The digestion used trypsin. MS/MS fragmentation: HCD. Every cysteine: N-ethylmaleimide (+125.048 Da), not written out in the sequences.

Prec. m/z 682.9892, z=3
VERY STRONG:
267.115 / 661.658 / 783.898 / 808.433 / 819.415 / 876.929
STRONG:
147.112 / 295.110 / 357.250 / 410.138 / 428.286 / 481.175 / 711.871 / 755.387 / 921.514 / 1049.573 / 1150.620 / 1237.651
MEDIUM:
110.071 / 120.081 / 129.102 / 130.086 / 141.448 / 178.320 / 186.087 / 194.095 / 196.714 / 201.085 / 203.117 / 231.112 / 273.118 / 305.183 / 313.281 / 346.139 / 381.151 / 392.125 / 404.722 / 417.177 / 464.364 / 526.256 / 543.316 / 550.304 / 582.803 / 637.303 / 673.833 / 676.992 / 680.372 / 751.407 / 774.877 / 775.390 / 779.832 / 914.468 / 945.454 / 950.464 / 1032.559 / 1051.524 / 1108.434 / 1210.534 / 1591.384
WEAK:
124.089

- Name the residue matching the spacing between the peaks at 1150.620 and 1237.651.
  Observed difference: 87.031. Matching residue: serine (S). Residue mass: 87.032.

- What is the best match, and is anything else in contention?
  M[+15.9949]FDAGSGQSTQIGAHDAPIK (confidence 99%)

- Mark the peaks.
  147.112 (y1) | 357.250 (y3) | 428.286 (y4) | 543.316 (y5) | 680.372 (y6) | 751.407 (y7) | 808.433 (y8) | 404.722 (y8^2+) | 921.514 (y9) | 1049.573 (y10) | 1150.620 (y11) | 1237.651 (y12) | 711.871 (y14^2+) | 755.387 (y15^2+) | 783.898 (y16^2+) | 819.415 (y17^2+) | 876.929 (y18^2+) | 950.464 (y19^2+) | 295.110 (b2) | 410.138 (b3) | 481.175 (b4) | 129.102 (y1-H2O) | 130.086 (y1-NH3) | 775.390 (y16-NH3^2+) | 231.112 (b2-CH4SO) | 346.139 (b3-CH4SO) | 392.125 (b3-H2O) | 417.177 (b4-CH4SO) | 1108.434 (b11-H2O) | 267.115 (a2) | 661.658 (precursor-CH4SO^3+) | 676.992 (precursor-H2O^3+) | 186.087 (int. GQ) | 273.118 (int. SGQ) | 381.151 (int. GAHD) | 110.071 (imm(H)) | 120.081 (imm(F))

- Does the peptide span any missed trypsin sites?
  None were missed.